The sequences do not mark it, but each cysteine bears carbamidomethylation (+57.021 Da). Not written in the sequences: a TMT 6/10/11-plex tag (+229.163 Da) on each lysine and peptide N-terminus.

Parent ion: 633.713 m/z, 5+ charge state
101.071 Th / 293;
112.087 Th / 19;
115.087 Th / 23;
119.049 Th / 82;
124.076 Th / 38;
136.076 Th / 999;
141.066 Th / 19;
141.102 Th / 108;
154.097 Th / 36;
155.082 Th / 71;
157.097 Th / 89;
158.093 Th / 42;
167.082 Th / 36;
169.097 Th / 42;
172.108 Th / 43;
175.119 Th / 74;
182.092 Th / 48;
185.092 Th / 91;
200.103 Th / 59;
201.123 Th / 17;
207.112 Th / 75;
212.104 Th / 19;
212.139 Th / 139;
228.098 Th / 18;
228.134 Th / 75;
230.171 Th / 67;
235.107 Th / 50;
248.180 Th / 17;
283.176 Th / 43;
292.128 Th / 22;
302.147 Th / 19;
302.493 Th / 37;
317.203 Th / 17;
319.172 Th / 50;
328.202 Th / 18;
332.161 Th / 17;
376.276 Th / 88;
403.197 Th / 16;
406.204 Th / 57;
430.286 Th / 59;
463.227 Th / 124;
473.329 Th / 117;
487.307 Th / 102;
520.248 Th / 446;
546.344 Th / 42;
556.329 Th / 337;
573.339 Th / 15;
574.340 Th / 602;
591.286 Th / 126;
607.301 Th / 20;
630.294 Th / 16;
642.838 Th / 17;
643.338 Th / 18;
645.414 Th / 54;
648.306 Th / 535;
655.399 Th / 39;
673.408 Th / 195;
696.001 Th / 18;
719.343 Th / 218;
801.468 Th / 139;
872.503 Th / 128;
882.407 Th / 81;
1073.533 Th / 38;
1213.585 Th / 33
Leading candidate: none found
Neutral mass: 3163.529 Da

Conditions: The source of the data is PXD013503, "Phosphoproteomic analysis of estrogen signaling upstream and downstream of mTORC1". This one is from Homo sapiens. The sample: strain: MCF-7; material: cells; mixed conditions: estrogen; estrogen plus rapamycin. The peptides were measured on Q Exactive.